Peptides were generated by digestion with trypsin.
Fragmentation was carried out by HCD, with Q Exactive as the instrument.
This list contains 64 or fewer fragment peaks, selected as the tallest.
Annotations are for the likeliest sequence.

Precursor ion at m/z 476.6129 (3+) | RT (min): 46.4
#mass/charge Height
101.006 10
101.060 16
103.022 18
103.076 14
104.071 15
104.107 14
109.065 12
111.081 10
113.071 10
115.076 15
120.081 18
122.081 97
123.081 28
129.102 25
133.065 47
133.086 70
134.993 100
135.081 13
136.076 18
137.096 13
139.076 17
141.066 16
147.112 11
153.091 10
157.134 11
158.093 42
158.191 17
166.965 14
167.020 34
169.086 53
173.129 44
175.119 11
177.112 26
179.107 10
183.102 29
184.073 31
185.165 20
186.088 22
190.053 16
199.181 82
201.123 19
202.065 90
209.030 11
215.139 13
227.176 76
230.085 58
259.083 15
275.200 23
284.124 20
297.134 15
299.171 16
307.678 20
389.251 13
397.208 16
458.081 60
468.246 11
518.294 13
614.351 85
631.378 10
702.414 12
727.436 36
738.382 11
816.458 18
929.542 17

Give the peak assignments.
147.112: y(1) +K
389.251: y(3) +NK
518.294: y(4) +E
631.378: y(5) +L
702.414: y(6) +A
816.458: y(7) +N
929.542: y(8) +L
186.088: b(2) +NA
299.171: b(3) +L
129.102: y(1)-18
614.351: y(5)-17
307.678: y(5)-17^2
158.093: a(2)

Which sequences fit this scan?
NALTVLNALENKK
Est. probability: 99%

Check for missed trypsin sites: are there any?
Yes; the enzyme missed 1, after K12.

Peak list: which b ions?
b2 and b3.

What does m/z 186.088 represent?
m/z 186.088 is due to b(2), that is, the first 2 residues (NA), charge 1+.

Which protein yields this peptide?
Uncharacterized protein (BOX15_Mlig011902g1, A0A267GWM3), residues 252 to 264 (not unique: other genes encoding it, 7).